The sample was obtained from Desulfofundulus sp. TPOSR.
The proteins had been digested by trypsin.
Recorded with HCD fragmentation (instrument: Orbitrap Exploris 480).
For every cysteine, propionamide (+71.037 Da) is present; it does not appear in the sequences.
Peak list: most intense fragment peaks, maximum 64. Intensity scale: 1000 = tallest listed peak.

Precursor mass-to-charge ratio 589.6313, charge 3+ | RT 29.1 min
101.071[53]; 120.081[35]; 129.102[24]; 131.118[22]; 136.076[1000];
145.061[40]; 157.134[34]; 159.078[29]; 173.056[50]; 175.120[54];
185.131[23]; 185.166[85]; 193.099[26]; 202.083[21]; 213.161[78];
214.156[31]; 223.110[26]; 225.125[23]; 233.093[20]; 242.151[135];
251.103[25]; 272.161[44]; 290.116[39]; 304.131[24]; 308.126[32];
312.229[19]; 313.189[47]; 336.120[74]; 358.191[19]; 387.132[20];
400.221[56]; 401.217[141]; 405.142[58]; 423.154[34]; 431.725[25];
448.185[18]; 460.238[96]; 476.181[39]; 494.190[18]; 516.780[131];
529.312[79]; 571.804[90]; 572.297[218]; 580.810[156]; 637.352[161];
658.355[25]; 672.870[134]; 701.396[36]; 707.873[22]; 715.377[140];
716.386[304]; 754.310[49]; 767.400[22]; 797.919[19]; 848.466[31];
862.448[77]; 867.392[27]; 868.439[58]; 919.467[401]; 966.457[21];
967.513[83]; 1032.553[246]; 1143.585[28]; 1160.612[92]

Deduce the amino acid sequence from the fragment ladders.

Converting the precursor at m/z 589.6313 (3+) to neutral mass gives 1765.872 Da.

y series, read from the C-terminus, beginning at water plus a proton (19.018):
y1 175.120: +156.102 = R
y3 401.217: +226.097 = tentatively E + P, order unknown
y4 529.312: +128.095 = K
y5 658.355: +129.043 = E
y6 715.377: +57.022 = G
y7 862.448: +147.071 = F
y8 919.467: +57.019 = G
y9 1032.553: +113.086 = L/I
y10 1160.612: +128.059 = Q
Delta mass, final y ion to intact peptide (MH+): 606.27 = an unresolved gap

b ladder, starting at 1.007 for a proton, read from the N-terminus:
b2 173.056: +172.049 = tentatively D + G, order unknown
b3 336.120: +163.064 = Y
b4 423.154: +87.034 = S
b5 494.190: +71.036 = A

Between the cleavages of b 494.190 and y 1160.612, by the precursor mass: 113.08 = L/I

Reading, N- to C-terminus: [gap 172.049]YSALQLGFGEK[gap 226.097]R (unresolved stretches are given as masses). L = Leu or Ile.

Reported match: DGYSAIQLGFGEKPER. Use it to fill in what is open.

Gap 172.049 -> DG (172.048)
Gap 226.097 -> PE (226.095)
The whole peptide comes to 1765.864 Da, against 1765.872 measured.

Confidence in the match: 0.99
Assignments:
imm. Q	101.071
imm. F	120.081
imm. Y	136.076
a2	145.061
internal AI-CO	157.134
internal SA	159.078
b2	173.056
y1	175.120
internal AI	185.131
internal IQ-CO	214.156
internal YS-CO	223.110
internal YS-H2O	233.093
internal IQ	242.151
internal YS	251.103
internal SAI	272.161
a3	308.126
internal AIQ	313.189
b3	336.120
y6 2+	358.191
internal SAIQ	400.221
y3	401.217
b4-H2O	405.142
b4	423.154
y7 2+	431.725
y8 2+	460.238
b5-H2O	476.181
b5	494.190
y9 2+	516.780
y4	529.312
y10-H2O 2+	571.804
y10-NH3 2+	572.297
y10 2+	580.810
y11 2+	637.352
y5	658.355
y12 2+	672.870
y13-NH3 2+	707.873
y6	715.377
y13 2+	716.386
y14 2+	797.919
y7	862.448
y8	919.467
y9	1032.553
y10-NH3	1143.585
y10	1160.612